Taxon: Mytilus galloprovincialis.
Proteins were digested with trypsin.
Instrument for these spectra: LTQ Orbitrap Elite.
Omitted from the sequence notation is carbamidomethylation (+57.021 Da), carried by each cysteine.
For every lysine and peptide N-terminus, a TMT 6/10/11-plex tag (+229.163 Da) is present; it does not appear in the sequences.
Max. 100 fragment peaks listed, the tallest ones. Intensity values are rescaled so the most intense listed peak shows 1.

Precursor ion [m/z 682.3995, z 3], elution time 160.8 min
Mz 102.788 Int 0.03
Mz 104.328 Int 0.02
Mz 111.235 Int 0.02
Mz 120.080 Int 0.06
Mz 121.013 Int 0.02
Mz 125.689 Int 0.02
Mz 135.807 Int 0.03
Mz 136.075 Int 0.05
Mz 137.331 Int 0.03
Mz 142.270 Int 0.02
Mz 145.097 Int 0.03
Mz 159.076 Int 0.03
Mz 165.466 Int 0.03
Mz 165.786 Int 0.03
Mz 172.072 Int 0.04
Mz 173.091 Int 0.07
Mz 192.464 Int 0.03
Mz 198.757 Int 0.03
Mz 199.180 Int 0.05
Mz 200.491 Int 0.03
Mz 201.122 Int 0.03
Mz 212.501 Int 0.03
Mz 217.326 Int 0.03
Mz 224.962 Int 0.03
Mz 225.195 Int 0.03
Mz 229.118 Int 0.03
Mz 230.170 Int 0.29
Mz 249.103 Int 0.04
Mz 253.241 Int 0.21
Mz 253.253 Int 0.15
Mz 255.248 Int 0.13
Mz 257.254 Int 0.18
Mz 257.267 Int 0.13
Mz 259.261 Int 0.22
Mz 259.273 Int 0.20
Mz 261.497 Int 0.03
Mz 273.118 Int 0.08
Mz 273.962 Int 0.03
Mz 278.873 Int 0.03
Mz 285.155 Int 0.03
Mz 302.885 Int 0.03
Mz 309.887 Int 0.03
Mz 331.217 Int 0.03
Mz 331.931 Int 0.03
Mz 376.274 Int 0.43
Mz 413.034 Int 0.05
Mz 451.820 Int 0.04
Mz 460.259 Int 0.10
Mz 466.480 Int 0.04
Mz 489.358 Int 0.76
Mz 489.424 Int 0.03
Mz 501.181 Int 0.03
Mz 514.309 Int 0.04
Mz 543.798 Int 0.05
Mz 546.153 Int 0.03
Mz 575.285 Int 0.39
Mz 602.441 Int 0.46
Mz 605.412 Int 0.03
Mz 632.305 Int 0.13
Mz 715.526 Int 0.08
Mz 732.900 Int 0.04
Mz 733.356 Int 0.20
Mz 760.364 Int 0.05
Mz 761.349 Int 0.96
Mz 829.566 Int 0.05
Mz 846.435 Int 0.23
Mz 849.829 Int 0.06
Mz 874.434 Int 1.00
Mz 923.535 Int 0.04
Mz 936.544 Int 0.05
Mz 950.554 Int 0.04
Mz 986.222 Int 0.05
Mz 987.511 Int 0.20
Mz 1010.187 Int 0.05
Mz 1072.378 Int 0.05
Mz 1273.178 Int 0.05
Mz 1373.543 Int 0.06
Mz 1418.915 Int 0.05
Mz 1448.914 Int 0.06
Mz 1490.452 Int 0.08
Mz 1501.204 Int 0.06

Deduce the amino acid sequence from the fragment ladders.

With m/z 682.3995 and charge 3+, the precursor has a neutral mass of 2044.177 Da.

y series read C-terminus first; origin at water plus a proton (19.018):
y1 376.274: +357.256 = K(+229.16)
y2 489.358: +113.084 = L/I
y3 602.441: +113.083 = L/I
y4 715.526: +113.085 = L/I
y5 829.566: +114.040 = N
From the last y ion up to MH+: 1215.62 = a stretch of undetermined residues

Beginning at a proton (1.007), read the b ions from the N-terminus:
b1 331.217: +330.210 = T with the terminal +229.16
b2 460.259: +129.042 = E
b3 575.285: +115.026 = possibly D
b4 632.305: +57.020 = G
b5 761.349: +129.044 = E
b6 874.434: +113.085 = L/I
b7 987.511: +113.077 = L/I

Across the two ladders, b 987.511 to the complement of y 829.566: 229.11 = a mass that would fit Q + T

Together the steps give TE[115.026 Da]GELL[229.11 Da]NLLLK, with each open stretch written as its mass. Any L could be I.

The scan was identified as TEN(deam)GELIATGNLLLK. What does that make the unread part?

N(deam) accounts for the 115.026 gap (calc. 115.027).
ATG accounts for the 229.11 gap (calc. 229.106).
Total: 2044.182 Da calculated, 2044.177 Da from the precursor.

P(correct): 99%
Marked peaks:
376.274: y_1
489.358: y_2
602.441: y_3
715.526: y_4
829.566: y_5
331.217: b_1
460.259: b_2
575.285: b_3
632.305: b_4
761.349: b_5
874.434: b_6
987.511: b_7
733.356: a_5
846.435: a_6
145.097: int AT-CO
159.076: int TG
172.072: int GN
173.091: int AT
273.118: int TGN
285.155: int GNL
230.170: tag ion